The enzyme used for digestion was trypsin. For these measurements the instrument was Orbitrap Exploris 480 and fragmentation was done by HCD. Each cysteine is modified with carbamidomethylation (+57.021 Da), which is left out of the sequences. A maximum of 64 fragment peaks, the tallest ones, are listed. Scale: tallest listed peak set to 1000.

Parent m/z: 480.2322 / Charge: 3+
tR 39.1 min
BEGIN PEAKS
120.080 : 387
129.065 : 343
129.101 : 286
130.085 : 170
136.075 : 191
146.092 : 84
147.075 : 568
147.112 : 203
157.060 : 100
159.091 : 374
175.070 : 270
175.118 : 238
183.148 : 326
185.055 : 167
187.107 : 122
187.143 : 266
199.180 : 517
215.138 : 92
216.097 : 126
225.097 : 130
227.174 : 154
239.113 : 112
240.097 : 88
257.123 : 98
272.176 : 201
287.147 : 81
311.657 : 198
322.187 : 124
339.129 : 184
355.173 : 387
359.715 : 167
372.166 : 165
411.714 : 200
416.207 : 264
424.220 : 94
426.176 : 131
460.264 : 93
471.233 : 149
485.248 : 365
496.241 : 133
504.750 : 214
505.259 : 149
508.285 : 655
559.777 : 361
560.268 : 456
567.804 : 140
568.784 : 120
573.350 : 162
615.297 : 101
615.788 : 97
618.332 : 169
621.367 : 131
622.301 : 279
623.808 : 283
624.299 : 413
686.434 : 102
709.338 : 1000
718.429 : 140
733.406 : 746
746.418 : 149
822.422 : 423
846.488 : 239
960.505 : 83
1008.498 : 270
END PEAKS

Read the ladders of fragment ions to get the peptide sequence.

Precursor (3+) at m/z 480.2322: neutral mass 1437.675 Da.

Here is the y series, read from the C-terminus and starting from water plus a proton (19.018):
y1 175.118: +156.100 = R
y2 322.187: +147.069 = F
y3 485.248: +163.061 = Y
y4 622.301: +137.053 = H
y5 709.338: +87.037 = S
y6 822.422: +113.084 = L/I
y7 1008.498: +186.076 = W
MH+ exceeds the last y ion by 430.18, corresponding to a gap of unknown composition

That gives <430.18>WLSHYFR; these steps do not settle the rest. Leu and Ile weigh the same, so both are written L.

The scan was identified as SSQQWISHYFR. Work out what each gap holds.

Gap 430.18 -> SSQQ (430.181)
Whole peptide: calculated 1437.679 Da, measured 1437.675.

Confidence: 0.99
Peak labels:
mz,ion
175.118,y1 +R
322.187,y2 +F
485.248,y3 +Y
622.301,y4 +H
311.657,y4^2+
709.338,y5 +S
355.173,y5^2+
822.422,y6 +I
411.714,y6^2+
1008.498,y7 +W
504.750,y7^2+
568.784,y8^2+ +Q
175.070,b2 +SS
496.241,y7-NH3^2+
559.777,y8-H2O^2+
560.268,y8-NH3^2+
623.808,y9-H2O^2+
624.299,y9-NH3^2+
157.060,b2-H2O
147.075,a2
216.097,internal SQ
225.097,internal SH
257.123,internal QQ
120.080,imm. F
136.075,imm. Y
159.091,imm. W